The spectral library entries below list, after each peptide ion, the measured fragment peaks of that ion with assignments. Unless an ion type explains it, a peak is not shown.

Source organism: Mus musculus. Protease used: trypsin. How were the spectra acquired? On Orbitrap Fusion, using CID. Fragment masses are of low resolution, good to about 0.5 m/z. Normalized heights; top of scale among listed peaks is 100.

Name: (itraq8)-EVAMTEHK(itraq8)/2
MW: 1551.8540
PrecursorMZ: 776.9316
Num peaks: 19
434.21 72 b1
451.31 44 y1
533.35 38 b2
588.39 72 y2
589.37 18 y2 isotope
604.33 52 b3
717.47 19 y3
735.43 35 b4
736.48 19 b4 isotope
767.92 100 parent-18^2
818.37 26 y4 or b5-18
949.65 24 y5
965.57 61 b6
966.55 17 b6 isotope
1020.62 31 y6
1021.58 17 y6 isotope
1102.57 34 b7
1119.65 78 y7
1120.67 37 y7 isotope
Posterior probability: 99%